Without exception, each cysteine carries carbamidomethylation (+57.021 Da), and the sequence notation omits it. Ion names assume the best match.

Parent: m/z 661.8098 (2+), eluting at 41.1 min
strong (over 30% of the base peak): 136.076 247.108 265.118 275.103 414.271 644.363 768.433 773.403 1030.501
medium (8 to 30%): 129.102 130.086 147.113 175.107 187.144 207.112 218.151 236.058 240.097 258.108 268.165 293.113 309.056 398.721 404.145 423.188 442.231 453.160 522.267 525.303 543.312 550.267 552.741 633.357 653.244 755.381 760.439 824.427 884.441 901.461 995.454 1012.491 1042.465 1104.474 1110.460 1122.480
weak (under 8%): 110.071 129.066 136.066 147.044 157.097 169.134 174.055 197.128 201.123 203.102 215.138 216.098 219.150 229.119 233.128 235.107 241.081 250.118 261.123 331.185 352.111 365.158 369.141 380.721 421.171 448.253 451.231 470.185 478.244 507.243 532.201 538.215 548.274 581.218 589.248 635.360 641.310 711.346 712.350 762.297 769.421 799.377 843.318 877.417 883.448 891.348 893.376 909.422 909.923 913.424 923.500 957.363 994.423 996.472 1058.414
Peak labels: 147.11 y1 | 218.15 y2 | 414.27 y4 | 543.31 y5 | 644.36 y6 | 773.40 y7 | 901.46 y8 | 451.23 y8++ | 1030.50 y9 | 293.11 b2 | 129.10 y1-H2O | 130.09 y1-NH3 | 201.12 y2-NH3 | 525.30 y5-H2O | 883.45 y8-H2O | 884.44 y8-NH3 | 442.23 y8-H2O++ | 1012.49 y9-H2O | 507.24 y9-NH3++ | 275.10 b2-H2O | 404.15 b3-H2O | 532.20 b4-H2O | 762.30 b6-H2O | 891.35 b7-H2O | 265.12 a2 | 169.13 int. PV-CO | 197.13 int. PV | 240.10 int. EQ-H2O | 258.11 int. EQ | 268.17 int. PVA | 421.17 int. YEQ | 136.08 imm(Y)
Top candidate: EYEQETEPVAK - 0.99
Modifications: none; Monoisotopic mass: 1321.6038 Da; Matched intensity: 58%; Backbone bonds with an ion: 8 of 10; Protein: Protein MAK16 homolog (MAK16, Q9BXY0); Position in protein: 286-296; Order taken from the database: E1-Y2, P8-V9

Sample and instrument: The sample material stems from Homo sapiens. MS/MS fragmentation: HCD.